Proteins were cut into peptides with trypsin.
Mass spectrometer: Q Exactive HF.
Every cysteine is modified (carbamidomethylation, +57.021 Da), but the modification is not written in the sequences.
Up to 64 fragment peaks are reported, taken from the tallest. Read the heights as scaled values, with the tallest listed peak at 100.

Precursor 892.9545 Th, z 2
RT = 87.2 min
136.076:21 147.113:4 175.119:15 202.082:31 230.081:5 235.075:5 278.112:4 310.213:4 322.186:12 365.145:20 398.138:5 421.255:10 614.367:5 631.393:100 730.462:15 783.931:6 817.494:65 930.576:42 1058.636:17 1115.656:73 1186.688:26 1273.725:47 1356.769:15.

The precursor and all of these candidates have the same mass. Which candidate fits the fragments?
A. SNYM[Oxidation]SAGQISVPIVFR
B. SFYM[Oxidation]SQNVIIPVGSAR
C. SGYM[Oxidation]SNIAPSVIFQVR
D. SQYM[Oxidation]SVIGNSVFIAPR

Answer: A
Matching the b and y ions to the spectrum gives 13 for A, 1 for B, 1 for C and 1 for D.

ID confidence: secure
Peak assignments: [(175.12, "y1"), (322.19, "y2"), (421.26, "y3"), (631.39, "y5"), (730.46, "y6"), (817.49, "y7"), (930.58, "y8"), (1058.64, "y9"), (1115.66, "y10"), (1186.69, "y11"), (1273.73, "y12"), (202.08, "b2"), (365.15, "b3"), (614.37, "y5-NH3"), (1356.77, "y13-CH4SO"), (235.08, "internal M[Oxidation]S"), (278.11, "internal NY"), (310.21, "internal VPI"), (398.14, "internal YM[Oxidation]S"), (136.08, "Y immonium")]